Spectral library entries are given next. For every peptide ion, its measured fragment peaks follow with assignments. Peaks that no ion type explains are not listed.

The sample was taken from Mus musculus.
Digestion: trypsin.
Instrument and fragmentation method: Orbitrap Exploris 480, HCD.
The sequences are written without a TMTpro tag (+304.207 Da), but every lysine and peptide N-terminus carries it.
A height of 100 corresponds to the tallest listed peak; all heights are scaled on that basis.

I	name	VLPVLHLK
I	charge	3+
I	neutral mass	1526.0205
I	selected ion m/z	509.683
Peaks
110.072   100 <Imm-H>
169.134   3 <internal PV-CO>
197.129   4 <internal PV>
223.156   12 <internal LH-CO>
251.151   16 <internal LH>
305.215   9 <cleaved tag>
310.213   3 <internal LPV>
351.236   16 <y3^2+>
376.288   8 <a1>
404.283   39 <b1>
447.272   3 <internal PVLH>
451.321   49 <y1>
489.373   3 <a2>
505.840   3 <y6^2+>
517.369   88 <b2>
560.356   2 <internal PVLHL>
564.406   48 <y2>
614.422   6 <b3>
685.496   11 <a4>
701.466   18 <y3>
713.491   46 <b4>
798.581   4 <a5>
814.551   5 <y4>
826.576   24 <b5>
1010.671   5 <y6>
Estimated confidence: 99%

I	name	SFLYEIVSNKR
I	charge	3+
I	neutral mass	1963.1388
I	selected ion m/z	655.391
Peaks
112.088   40 <Imm-R-NH3>
120.081   51 <Imm-F>
136.076   73 <Imm-Y>
175.120   94 <y1>
305.215   100 <cleaved tag>
392.246   36 <b1>
510.830   28 <y6^2+>
539.318   55 <b2>
589.414   65 <y2-H2O>
652.402   84 <b3>
808.499   35 <y4>
815.466   49 <b4>
907.570   38 <y5>
944.510   76 <b5>
1020.652   36 <y6>
1149.694   63 <y7>
1312.758   59 <y8>
Estimated confidence: 99%

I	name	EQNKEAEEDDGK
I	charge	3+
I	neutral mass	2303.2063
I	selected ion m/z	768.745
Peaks
305.214   55 <cleaved tag>
406.262   14 <a1>
434.257   54 <b1>
451.320   45 <y1>
508.342   100 <y2>
562.317   19 <b2>
619.356   27 <b5^2+>
623.370   43 <y3>
654.874   17 <b6^2+>
676.361   15 <b3>
719.395   15 <b7^2+>
738.398   24 <y4>
867.440   23 <y5>
898.944   23 <b10^2+>
996.481   22 <y6>
1067.519   27 <y7>
1196.562   17 <y8>
Estimated confidence: 99%

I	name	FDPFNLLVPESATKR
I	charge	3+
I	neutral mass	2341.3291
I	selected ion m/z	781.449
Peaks
120.081   35 <Imm-F>
175.119   15 <y1>
213.087   12 <internal DP>
305.214   17 <cleaved tag>
359.172   20 <internal PFN>
452.283   9 <b1>
472.256   9 <internal PFNL>
546.821   14 <y7^2+>
567.311   73 <b2>
664.364   18 <b3>
811.433   21 <b4>
866.540   9 <y5>
888.521   5 <y13^2+>
925.476   40 <b5>
1038.560   17 <b6>
1075.610   11 <y7-NH3>
1092.636   100 <y7>
1151.644   8 <b7>
1191.704   25 <y8>
1304.788   15 <y9>
Estimated confidence: 90%